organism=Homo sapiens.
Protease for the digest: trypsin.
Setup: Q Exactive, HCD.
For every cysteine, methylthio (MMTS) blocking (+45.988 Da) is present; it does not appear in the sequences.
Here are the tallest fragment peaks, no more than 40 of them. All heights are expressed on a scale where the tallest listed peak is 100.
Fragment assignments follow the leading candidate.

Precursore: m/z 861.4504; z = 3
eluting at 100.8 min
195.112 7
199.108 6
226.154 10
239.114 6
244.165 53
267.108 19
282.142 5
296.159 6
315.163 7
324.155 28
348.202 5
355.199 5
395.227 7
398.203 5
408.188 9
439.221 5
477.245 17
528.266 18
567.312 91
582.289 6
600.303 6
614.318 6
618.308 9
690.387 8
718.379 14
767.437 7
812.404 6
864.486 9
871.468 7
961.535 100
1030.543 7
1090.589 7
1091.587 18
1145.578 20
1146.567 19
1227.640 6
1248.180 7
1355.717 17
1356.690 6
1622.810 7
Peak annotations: {"y2 +PK": 244.165, "y5 +PPE": 567.312, "y7 +SL": 767.437, "y8 +P": 864.486, "y9 +P": 961.535, "y10 +E": 1090.589, "y11 +H": 1227.640, "y11^2": 614.318, "b3 +KAD": 315.163, "b6 +TTT": 618.308, "b10": 1030.543, "b11 +D": 1145.578, "b13 +PI": 1355.717, "y2-18": 226.154, "y3-18": 355.199, "b4-18": 398.203, "b6-18": 600.303, "internal-PP": 195.112, "internal-TP": 199.108, "internal-HE-28": 239.114, "internal-HE": 267.108, "internal-EPP": 324.155, "internal-PIH": 348.202, "internal-PPSL": 395.227, "internal-PIHE": 477.245, "internal-PTTID": 528.266}
Interpretation: KADTTTPTTIDPIHEPPSLPPEPK
Conf.: 90%
Elemental formula: C115H184N28O39; Error: +0.7 ppm; Intensity explained: 79%; Cleavages seen: 11 of 23; Protein's organism: Homo sapiens; Order not fixed by the main ion series: K1-D3, P7-I10, P12-I13, S18-L19, P20-E22, P23-K24